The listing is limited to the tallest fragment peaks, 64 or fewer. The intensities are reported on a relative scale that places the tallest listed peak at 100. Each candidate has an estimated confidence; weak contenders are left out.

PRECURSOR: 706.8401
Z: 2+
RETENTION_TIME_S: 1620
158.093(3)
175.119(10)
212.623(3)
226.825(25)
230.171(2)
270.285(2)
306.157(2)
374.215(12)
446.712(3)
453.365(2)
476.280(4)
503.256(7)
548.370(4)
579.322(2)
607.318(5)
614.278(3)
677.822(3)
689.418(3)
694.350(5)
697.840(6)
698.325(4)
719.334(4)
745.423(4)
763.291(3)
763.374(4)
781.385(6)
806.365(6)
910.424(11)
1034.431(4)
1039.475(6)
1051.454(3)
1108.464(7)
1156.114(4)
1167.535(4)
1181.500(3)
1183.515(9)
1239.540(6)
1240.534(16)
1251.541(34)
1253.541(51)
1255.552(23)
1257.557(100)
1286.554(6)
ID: [TMTpro]-GNMSSEEQAR
How sure: 0.99
Chemical formula: C49[13C]7H94N16[15N]2O22S
Calculated mass: 1411.6686 Da
Cleavages seen: 9 of 9
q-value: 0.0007
Observed mass: 1411.666 Da
Assigned peaks: 175.12 [y1+], 374.22 [y3+], 503.26 [y4+], 719.33 [y6+], 806.37 [y7+], 1051.45 [y9+], 476.28 [b2+], 607.32 [b3+], 694.35 [b4+], 781.39 [b5+], 910.42 [b6+], 1039.48 [b7+], 1167.54 [b8+], 158.09 [y1-NH3+], 614.28 [y5-H2O+], 1034.43 [y9-NH3+], 763.37 [b5-H2O+], 579.32 [a3+], 697.84 [prec-H2O++], 698.33 [prec-NH3++]

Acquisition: Proteolysis: trypsin. Acquisition instrument: Orbitrap Fusion Lumos.